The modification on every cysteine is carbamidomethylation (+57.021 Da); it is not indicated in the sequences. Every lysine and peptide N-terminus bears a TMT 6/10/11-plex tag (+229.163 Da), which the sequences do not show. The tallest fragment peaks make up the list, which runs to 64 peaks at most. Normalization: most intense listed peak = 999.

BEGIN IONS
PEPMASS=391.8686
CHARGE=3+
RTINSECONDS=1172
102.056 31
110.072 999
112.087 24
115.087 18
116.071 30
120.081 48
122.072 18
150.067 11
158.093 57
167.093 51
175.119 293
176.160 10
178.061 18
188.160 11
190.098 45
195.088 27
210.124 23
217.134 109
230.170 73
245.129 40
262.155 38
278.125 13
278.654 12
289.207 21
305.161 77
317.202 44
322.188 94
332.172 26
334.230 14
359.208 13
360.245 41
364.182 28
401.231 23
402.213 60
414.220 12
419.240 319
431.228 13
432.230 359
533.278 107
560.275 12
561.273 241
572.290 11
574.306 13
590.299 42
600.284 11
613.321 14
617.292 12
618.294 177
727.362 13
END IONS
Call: SDEGHPFR - 0.99
PTMs: only the fixed ones; Precursor mass error: +5.3 ppm; Intensity explained: 89%; Backbone bonds with an ion: 7 of 7; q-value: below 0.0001; From protein: Reticulon-4 (Rtn4, Q99P72); Protein positions: 1037-1044; Species: Mus musculus; Neutral mass: 1172.584 Da; Stretches of unproven order: none
Marked peaks:
- imm. H, 110.072
- b2, 432.230
- y3, 419.240
- y1, 175.119
- b3, 561.273
- b4, 618.294
- int. PF-CO, 217.134
- a3, 533.278
- y2, 322.188
- y2-NH3, 305.161
- tag ion, 230.170
- y3-NH3, 402.213
- y1-NH3, 158.093
- int. GH-CO, 167.093
- imm. F, 120.081
- b1, 317.202
- a4, 590.299
- int. PF, 245.129
- imm. E, 102.056
- int. GH, 195.088
- imm. R-NH3, 112.087
- y3++, 210.124
- y3-H2O, 401.231
- a1, 289.207
- y5, 613.321
- y4++, 278.654
- b2-H2O, 414.220
- b4-H2O, 600.284

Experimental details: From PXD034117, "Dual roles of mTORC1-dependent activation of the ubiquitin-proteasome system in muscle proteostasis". Material from Mus musculus was analysed. Peptides were generated by digestion with trypsin. The spectra were recorded on Q Exactive HF.